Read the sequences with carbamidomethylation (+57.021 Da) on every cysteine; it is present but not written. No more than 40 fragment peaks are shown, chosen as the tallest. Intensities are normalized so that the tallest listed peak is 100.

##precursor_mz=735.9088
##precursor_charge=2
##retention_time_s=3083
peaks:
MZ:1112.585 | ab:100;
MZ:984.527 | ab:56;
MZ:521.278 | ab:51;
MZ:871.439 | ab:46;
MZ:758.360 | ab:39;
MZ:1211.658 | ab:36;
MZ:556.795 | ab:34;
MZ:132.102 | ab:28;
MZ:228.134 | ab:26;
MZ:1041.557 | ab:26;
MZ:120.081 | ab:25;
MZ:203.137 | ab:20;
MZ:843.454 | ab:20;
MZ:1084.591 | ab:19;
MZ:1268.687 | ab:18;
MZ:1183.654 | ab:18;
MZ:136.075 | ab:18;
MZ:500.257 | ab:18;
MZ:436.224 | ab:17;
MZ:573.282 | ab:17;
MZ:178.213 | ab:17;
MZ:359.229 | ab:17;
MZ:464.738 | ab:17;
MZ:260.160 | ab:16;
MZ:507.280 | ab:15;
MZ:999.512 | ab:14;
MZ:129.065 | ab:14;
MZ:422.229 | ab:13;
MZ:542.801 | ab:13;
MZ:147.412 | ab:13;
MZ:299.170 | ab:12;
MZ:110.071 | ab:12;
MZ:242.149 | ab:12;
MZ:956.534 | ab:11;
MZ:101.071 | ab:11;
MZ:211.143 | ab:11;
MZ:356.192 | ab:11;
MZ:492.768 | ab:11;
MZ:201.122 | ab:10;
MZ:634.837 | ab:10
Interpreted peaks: y(1) 132.102, y(2) 203.137, y(3) 260.160, y(4) 359.229, b(5) 573.282, b(7) 758.360, b(8) 871.439, b(8)^2+ 436.224, b(9) 984.527, b(9)^2+ 492.768, b(10) 1041.557, b(10)^2+ 521.278, b(11) 1112.585, b(11)^2+ 556.795, b(12) 1211.658, b(13) 1268.687, b(13)^2+ 634.837, y(3)-H2O 242.149, a(8) 843.454, a(9) 956.534, a(11) 1084.591, a(12) 1183.654, int GA 129.065, int GAV 228.134, int GQI 299.170, imm Q 101.071
Assignment: ADRMVGQILGAVGAL
Confidence in the match: 99%
PTMs: none
Molecular formula: C63H111N19O19S
Calculated monoisotopic mass: 1469.8024 Da
Explained intensity: 77%
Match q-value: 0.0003
Precursor neutral mass: 1469.803 Da
Order taken from the database: A1-V5, G6-Q7

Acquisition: The sample: run type: standard; material: synthetic tryptic peptide pool. The spectra come from Orbitrap Fusion ETD, and fragmentation was by HCD. These are synthetic peptides, not a digest.